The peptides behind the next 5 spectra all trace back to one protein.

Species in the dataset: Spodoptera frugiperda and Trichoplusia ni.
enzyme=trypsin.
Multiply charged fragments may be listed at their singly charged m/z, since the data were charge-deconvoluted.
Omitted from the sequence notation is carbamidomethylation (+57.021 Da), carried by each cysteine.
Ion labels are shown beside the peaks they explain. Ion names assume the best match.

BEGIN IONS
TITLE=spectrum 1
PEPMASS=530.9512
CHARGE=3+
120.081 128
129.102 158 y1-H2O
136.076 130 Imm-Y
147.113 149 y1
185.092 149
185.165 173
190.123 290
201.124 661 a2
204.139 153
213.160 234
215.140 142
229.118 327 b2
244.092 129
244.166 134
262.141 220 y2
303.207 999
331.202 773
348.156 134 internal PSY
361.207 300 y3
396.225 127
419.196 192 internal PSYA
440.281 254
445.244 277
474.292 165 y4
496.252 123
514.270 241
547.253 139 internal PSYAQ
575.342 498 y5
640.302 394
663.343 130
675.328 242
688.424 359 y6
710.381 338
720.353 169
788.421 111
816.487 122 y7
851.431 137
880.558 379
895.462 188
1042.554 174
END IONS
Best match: VEPSYAQQLTIVDK
Certainty: almost certain

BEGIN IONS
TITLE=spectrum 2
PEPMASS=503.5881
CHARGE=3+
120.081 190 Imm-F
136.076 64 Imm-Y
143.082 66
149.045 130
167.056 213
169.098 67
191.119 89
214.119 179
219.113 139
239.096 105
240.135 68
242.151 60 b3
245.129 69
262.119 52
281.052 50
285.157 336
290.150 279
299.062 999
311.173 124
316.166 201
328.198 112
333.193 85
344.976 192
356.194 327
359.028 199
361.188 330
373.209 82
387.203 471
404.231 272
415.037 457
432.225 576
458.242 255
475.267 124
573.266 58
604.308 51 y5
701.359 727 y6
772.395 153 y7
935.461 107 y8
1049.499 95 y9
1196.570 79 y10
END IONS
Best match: AGLAFNYAPGEDRK
Certainty: almost certain

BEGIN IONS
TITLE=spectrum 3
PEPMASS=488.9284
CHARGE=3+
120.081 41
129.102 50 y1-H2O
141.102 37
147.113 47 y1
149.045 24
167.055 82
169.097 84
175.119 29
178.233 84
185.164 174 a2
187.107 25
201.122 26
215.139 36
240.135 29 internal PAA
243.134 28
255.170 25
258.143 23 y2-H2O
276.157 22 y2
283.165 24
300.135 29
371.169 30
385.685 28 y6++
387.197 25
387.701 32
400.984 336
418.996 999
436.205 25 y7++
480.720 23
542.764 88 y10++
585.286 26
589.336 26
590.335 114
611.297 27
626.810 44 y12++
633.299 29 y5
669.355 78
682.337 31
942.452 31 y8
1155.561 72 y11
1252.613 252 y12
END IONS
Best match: LVPAAAATHDLEEK
Certainty: almost certain

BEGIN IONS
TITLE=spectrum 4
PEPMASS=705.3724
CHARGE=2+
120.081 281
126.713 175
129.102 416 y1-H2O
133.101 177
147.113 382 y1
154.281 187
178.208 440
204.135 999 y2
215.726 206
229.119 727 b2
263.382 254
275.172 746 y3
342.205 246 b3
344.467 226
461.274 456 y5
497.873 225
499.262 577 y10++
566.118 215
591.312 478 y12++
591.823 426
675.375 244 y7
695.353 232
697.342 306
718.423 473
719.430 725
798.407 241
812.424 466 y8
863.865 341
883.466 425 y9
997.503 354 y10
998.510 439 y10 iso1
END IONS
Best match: LDLANAHVDSVAGK
Certainty: almost certain

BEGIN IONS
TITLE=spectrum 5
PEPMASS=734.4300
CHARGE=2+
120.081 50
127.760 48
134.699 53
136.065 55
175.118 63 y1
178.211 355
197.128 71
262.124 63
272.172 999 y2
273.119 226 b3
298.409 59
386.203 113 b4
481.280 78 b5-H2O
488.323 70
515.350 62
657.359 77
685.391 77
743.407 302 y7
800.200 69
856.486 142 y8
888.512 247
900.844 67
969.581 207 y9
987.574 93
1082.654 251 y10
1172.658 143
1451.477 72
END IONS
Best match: TGNILLLSGVIDPR
Certainty: almost certain

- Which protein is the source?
  Protein 4.1 homolog isoform X1 (LOC113494423, A0A7E5VJS5, Trichoplusia ni).